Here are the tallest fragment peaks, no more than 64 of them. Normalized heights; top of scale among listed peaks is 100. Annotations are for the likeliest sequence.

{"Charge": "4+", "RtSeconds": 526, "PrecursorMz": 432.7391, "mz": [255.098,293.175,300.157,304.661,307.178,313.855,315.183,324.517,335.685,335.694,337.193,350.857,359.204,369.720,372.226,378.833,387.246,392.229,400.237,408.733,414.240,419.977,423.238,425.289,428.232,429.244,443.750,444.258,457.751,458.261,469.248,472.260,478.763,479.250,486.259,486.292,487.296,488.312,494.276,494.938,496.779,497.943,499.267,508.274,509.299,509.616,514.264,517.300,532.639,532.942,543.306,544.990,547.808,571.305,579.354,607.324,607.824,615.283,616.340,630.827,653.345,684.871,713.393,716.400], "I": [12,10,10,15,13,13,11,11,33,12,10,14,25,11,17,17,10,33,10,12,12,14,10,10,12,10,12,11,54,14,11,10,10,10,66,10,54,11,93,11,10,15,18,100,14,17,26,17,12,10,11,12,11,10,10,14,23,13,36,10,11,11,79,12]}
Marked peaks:
y3+ +RPS: 359.204
y4+ +K: 487.296
y5+ +E: 616.340
y6+ +P: 713.393
b4+: 514.264
b5++ +R: 335.685
b6++ +L: 392.229
b7++ +M: 457.751
b8++ +T: 508.274
y5-NH3++: 300.157
b5-NH3+: 653.345
b8-H2O++: 499.267
p-H2O++++: 428.232
Sequence: REVERLMTPEKRPS
Match confidence: firm
Calculated monoisotopic mass: 1726.9148 Da
Precursor error: +7.2 ppm
Explained intensity: 40%
Bond coverage: 8 of 13
Species: Mus musculus

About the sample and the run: Sample source (organism): Mus musculus. Experimental condition: material: liver; extract: endogenous peptide extract. Was there a digestion step? No, the peptides were measured without protease treatment. Run on timsTOF HT.